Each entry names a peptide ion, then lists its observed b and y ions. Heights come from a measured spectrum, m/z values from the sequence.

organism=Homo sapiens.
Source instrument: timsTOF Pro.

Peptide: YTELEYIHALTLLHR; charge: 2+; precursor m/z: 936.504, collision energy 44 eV
265.118: 65 b2
312.178: 95 y2
394.161: 89 b3
425.262: 100 y3
507.245: 80 b4
538.346: 89 y4
636.288: 77 b5
639.394: 69 y5
752.478: 96 y6
799.351: 39 b6
823.515: 31 y7
912.435: 58 b7
960.574: 88 y8
1073.658: 64 y9
1120.531: 80 b9
1236.721: 14 y10

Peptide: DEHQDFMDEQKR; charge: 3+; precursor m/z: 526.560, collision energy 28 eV
280.661: 33 y4^2+
303.214: 15 y2
313.114: 27 b5^2+
338.175: 19 y5^2+
382.136: 24 b3
431.272: 30 y3
477.229: 25 y7^2+
509.682: 20 b8^2+
510.194: 23 b4
534.743: 11 y8^2+
560.315: 73 y4
598.772: 19 y9^2+
625.221: 31 b5
667.301: 15 y10^2+
675.342: 100 y5
772.290: 32 b6
806.383: 27 y6
903.330: 5 b7
953.451: 4 y7
1018.357: 13 b8
1068.478: 13 y8
1147.400: 4 b9

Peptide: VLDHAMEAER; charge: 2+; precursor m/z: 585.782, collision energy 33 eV
213.160: 88 b2
304.162: 22 y2
328.187: 4 b3
375.199: 25 y3
465.246: 36 b4
504.241: 36 y4
536.283: 18 b5
635.282: 79 y5
667.323: 16 b6
706.319: 100 y6
796.366: 24 b7
843.378: 40 y7
867.403: 15 b8
958.405: 42 y8
996.445: 9 b9
1071.489: 4 y9

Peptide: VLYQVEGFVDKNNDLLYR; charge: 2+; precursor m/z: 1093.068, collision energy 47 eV
338.182: 52 y2
451.266: 19 y3
504.282: 83 b4
564.350: 67 y4
603.350: 69 b5
732.393: 50 b6
789.414: 53 b7
793.420: 17 y6
907.463: 91 y7
936.483: 100 b8
1035.551: 83 b9
1035.558: 43 y8
1150.578: 98 b10
1150.585: 66 y9
1249.654: 98 y10
1396.722: 98 y11
1453.743: 34 y12

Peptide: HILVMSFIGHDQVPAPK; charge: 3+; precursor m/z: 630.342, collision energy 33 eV
244.166: 100 y2
251.150: 87 b2
315.203: 34 y3
341.191: 61 b6^2+
364.234: 38 b3
412.255: 98 y4
446.238: 44 y8^2+
463.303: 63 b4
474.749: 84 y9^2+
511.324: 27 y5
531.291: 46 y10^2+
594.343: 59 b5
604.825: 72 y11^2+
625.821: 42 b11^2+
639.382: 44 y6
648.341: 8 y12^2+
681.375: 20 b6
689.850: 49 b12^2+
713.861: 28 y13^2+
739.385: 46 b13^2+
754.409: 40 y7
763.395: 47 y14^2+
787.911: 64 b14^2+
819.937: 62 y15^2+
823.430: 32 b15^2+
828.444: 41 b7
876.479: 77 y16^2+
891.468: 28 y8
941.528: 33 b8
948.490: 41 y9
998.549: 42 b9
1061.574: 26 y10
1250.635: 9 b11
1426.715: 9 y13

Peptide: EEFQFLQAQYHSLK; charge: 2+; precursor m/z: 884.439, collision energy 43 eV
259.092: 66 b2
260.197: 36 y2
347.229: 30 y3
406.161: 50 b3
484.288: 66 y4
534.219: 76 b4
681.288: 100 b5
846.447: 59 y7
974.505: 36 y8
1087.589: 41 y9
1362.716: 15 y11

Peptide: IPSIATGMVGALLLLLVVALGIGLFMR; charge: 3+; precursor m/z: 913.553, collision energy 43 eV
298.176: 9 b3
306.159: 15 y2
411.260: 22 b4
453.228: 42 y3
482.297: 14 b5
566.312: 28 y4
583.345: 15 b6
623.333: 52 y5
640.366: 4 b7
736.417: 56 y6
771.407: 4 b8
793.439: 100 y7
870.475: 4 b9
906.523: 56 y8
927.497: 5 b10
977.560: 37 y9
998.534: 31 b11
1076.629: 14 y10
1078.657: 15 y21^2+
1111.618: 33 b12
1175.697: 22 y11
1224.702: 9 b13
1337.786: 4 b14
1401.865: 14 y13

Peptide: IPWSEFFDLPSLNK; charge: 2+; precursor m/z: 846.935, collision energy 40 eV
261.156: 43 y2
374.240: 17 y3
397.223: 50 b3
461.272: 8 y4
484.255: 9 b4
558.325: 62 y5
613.298: 10 b5
671.409: 35 y6
760.366: 31 b6
786.436: 32 y7
907.435: 38 b7
933.504: 100 y8
1080.572: 38 y9
1135.546: 8 b9
1209.615: 18 y10
1296.647: 29 y11
1482.726: 29 y12

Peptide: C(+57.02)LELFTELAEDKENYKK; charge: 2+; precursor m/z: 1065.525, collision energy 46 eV
274.122: 75 b2
275.208: 40 y2
403.165: 100 b3
438.271: 23 y3
516.249: 100 b4
552.314: 46 y4
663.317: 52 b5
681.357: 85 y5
764.365: 53 b6
809.452: 22 y6
893.407: 50 b7
924.479: 27 y7
1006.491: 12 b8
1053.521: 78 y8
1077.529: 65 b9
1124.558: 47 y9
1206.571: 57 b10
1237.642: 76 y10
1321.598: 51 b11
1366.685: 42 y11
1467.733: 11 y12
1614.801: 11 y13

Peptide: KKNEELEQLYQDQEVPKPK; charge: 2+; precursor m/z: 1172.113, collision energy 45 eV
372.261: 76 y3
469.313: 67 y4
568.382: 87 y5
629.325: 43 b5
742.409: 65 b6
825.483: 16 y7
999.511: 100 b8
1112.595: 84 b9

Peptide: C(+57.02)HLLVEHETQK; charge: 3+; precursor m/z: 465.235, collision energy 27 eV
275.171: 35 y2
298.097: 100 b2
321.664: 63 y5^2+
376.219: 56 y3
386.185: 65 y6^2+
411.181: 65 b3
435.719: 26 y7^2+
445.221: 53 b7^2+
492.261: 39 y8^2+
505.262: 20 y4
509.742: 64 b8^2+
524.265: 54 b4
548.803: 50 y9^2+
560.266: 35 b9^2+
617.333: 8 y10^2+
623.333: 60 b5
642.321: 38 y5
752.376: 52 b6
771.363: 70 y6
870.432: 64 y7
983.516: 36 y8
1096.600: 21 y9

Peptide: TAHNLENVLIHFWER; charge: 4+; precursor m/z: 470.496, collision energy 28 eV
304.162: 29 y2
310.151: 70 b3
387.688: 62 y5^2+
424.194: 33 b4
490.241: 22 y3
496.762: 18 b9^2+
500.772: 59 y7^2+
537.278: 57 b5
637.309: 79 y4
666.321: 42 b6
774.368: 100 y5
780.363: 8 b7
887.452: 21 y6
889.460: 27 y14^2+
1000.536: 34 y7